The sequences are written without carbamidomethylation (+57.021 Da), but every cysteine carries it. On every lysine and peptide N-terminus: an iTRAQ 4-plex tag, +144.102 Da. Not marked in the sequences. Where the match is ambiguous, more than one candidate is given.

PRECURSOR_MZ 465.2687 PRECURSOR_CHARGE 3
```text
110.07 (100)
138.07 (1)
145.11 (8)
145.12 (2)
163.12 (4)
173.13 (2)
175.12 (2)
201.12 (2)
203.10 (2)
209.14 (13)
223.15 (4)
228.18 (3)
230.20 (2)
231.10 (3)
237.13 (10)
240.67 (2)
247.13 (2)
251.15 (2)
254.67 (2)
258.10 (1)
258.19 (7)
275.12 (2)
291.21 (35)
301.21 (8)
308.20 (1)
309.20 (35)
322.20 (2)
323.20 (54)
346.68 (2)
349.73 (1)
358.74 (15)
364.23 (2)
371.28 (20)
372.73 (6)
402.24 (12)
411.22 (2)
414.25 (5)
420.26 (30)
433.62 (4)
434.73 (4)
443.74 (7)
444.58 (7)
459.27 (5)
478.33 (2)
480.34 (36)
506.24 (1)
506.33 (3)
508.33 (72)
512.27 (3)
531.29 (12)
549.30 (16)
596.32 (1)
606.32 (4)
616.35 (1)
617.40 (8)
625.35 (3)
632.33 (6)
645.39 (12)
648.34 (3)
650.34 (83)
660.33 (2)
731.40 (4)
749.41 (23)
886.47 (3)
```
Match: LLHHVTEEK
Certainty: 0.99
Close rivals: none found
Molecular formula: C57[13C]6H104N16[15N]2O17
Monoisotopic mass: 1392.7969 Da
Error: -9.0 ppm
Matched intensity: 84%
Protein: Ribonuclease H2 subunit B (RNASEH2B, Q5TBB1)
Protein positions: 137-145
Order not fixed by the main ion series: none
Explained peaks: 110.07 = imm. H; 145.11 = tag ion; 173.13 = internal-VT-CO; 201.12 = internal-VT; 203.10 = internal-TE-CO; 209.14 = internal-HV-CO; 223.15 = internal-LH-CO; 230.20 = a1; 231.10 = internal-TE; 237.13 = internal-HV; 247.13 = internal-HH-CO; 251.15 = internal-LH; 254.67 = b3²⁺; 258.19 = b1; 275.12 = internal-HH; 291.21 = y1; 323.20 = b4²⁺; 371.28 = b2; 372.73 = b5²⁺; 402.24 = y2-H2O; 414.25 = b6-H2O²⁺; 420.26 = y2; 434.73 = y6-H2O²⁺; 443.74 = y6²⁺; 459.27 = precursor-H2O³⁺; 480.34 = a3; 508.33 = b3; 512.27 = y7²⁺; 531.29 = y3-H2O; 549.30 = y3; 617.40 = a4; 632.33 = y4-H2O; 645.39 = b4; 650.34 = y4; 731.40 = y5-H2O; 749.41 = y5; 886.47 = y6

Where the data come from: The origin of the sample is Homo sapiens. Conditions of this sample: strain: HCT116; material: cells; health: colorectal cancer; itraq mix: metastatic clone (116, 117) vs non-metastatic parent clone (114, 115). Protease: trypsin. Analysis was carried out on LTQ Orbitrap Velos.